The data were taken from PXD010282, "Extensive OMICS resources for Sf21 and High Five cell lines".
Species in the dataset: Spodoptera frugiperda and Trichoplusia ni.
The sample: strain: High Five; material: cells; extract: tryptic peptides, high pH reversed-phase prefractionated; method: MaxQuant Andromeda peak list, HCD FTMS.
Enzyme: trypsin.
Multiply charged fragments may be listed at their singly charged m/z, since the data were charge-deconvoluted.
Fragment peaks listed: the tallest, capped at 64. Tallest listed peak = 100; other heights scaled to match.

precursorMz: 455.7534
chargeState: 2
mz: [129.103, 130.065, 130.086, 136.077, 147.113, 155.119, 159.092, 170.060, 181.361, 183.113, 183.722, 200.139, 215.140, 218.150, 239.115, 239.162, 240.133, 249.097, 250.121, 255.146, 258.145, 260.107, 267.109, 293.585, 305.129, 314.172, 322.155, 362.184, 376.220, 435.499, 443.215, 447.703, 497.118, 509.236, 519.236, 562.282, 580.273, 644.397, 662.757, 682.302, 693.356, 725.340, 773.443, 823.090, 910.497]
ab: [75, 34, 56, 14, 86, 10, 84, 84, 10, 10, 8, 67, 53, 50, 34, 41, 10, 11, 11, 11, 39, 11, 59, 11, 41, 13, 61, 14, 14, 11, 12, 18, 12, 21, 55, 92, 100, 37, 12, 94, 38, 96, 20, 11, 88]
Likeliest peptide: HELEALAK, 99%
Elemental formula: C40H67N11O13; Calculated monoisotopic mass: 909.4920 Da; Precursor mass error: +0.3 ppm; Share of listed intensity explained: 45%; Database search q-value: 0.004; Observed mass: 909.492 Da; Termini: one end was not made by the enzyme; Stretches of unproven order: L3-E4
Assignments:
ion	m/z
y1-H2O	129.103
y1-NH3	130.086
y1	147.113
y2-H2O	200.139
y2	218.150
a2	239.115
b2-H2O	249.097
b2	267.109
LEA internal	314.172
b3-H2O	362.184
ELEA internal	443.215
b4	509.236
b5	580.273
y6	644.397
b6	693.356
y7	773.443
precursor	910.497